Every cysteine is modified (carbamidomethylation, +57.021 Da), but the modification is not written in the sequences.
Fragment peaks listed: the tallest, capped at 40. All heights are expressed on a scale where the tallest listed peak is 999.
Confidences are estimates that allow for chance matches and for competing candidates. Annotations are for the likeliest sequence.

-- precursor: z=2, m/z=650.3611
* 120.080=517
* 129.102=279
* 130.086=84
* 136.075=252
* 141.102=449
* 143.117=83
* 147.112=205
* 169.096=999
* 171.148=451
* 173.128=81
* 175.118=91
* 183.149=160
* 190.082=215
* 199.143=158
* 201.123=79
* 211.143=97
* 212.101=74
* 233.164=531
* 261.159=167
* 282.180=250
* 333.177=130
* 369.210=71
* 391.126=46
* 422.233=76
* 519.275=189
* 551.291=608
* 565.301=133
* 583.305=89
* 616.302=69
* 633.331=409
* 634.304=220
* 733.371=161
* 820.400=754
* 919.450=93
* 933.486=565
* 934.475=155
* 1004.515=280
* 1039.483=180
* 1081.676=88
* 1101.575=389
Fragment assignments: {"147.112": "y1", "333.177": "y3", "519.275": "y5", "634.304": "y6", "733.371": "y7", "820.400": "y8", "933.486": "y9", "1004.515": "y10", "1101.575": "y11", "551.291": "y11++", "199.143": "b2", "129.102": "y1-H2O", "130.086": "y1-NH3", "171.148": "a2", "141.102": "int PA-CO", "169.096": "int PA", "173.128": "int IS-CO", "201.123": "int IS", "282.180": "int PAI", "369.210": "int PAIS", "583.305": "int PAISVD"}
Top hit: VVPAISVDSVAN[Deamidated]K 0.90
Modifications: deamidation on N12 | Elemental formula: C57H98N14O20 | Theoretical neutral mass: 1298.7082 Da | Cleavages seen: 9 of 12 | From protein: Protein disulfide-isomerase 2 (pdi2, Q54EN4) | Residues: 321-333 | Measured neutral mass: 1298.708 Da

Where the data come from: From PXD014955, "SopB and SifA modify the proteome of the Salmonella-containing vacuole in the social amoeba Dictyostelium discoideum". The study covers Dictyostelium discoideum and Salmonella enterica subsp. enterica serovar Typhimurium str. 14028S. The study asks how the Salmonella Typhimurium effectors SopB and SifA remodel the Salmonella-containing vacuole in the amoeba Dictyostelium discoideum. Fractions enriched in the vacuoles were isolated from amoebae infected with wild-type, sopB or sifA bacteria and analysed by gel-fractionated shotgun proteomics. Sample details: fraction: gel slice 5. The digest was prepared with trypsin. The instrument in this experiment was Q Exactive; ions were fragmented by HCD.